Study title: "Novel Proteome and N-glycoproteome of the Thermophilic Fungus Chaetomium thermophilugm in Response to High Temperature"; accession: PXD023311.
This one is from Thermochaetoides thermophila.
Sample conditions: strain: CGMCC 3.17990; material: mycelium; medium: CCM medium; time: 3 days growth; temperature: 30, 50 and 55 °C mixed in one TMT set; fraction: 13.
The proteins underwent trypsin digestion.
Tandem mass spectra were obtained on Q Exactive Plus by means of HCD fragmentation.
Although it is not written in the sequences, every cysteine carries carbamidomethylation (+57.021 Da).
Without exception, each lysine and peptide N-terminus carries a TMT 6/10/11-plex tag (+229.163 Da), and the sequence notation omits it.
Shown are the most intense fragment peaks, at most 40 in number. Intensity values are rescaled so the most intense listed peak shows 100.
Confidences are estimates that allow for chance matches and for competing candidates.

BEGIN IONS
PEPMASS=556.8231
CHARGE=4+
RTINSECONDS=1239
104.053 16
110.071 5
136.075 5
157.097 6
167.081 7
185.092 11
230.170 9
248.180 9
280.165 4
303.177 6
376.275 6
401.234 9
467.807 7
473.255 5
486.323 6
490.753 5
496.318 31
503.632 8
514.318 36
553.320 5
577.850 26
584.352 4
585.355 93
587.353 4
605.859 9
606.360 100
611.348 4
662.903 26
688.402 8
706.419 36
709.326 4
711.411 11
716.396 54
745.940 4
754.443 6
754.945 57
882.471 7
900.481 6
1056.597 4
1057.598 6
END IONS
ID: GNLAMPSIGYGSNKK
Probability: 0.99
Theoretical neutral mass: 2223.2654 Da; Share of listed intensity explained: 86%; Backbone bonds with an ion: 11 of 14; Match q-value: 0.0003; Source protein: 60S ribosomal protein L32-like protein (CTHT_0027000, G0S6V4); Location: 49-63; Organism: Chaetomium thermophilum; Order taken from the database: G1-N2, S12-K14
Fragment ions:
104.053  immonium M
136.075  immonium Y
157.097  int(PS-CO)
167.081  int(PS-H2O)
185.092  int(PS)
230.170  cleaved tag
376.275  y_1+
401.234  b_2+
467.807  y_4++
486.323  a_3+
496.318  y_5++
503.632  y_10+++
514.318  b_3+
577.850  y_6++
585.355  b_4+
606.360  y_7++
662.903  y_8++
688.402  a_5+
706.419  y_9++
716.396  b_5+
745.940  y_10-H2O++
754.945  y_10++
882.471  b_7-H2O+
900.481  b_7+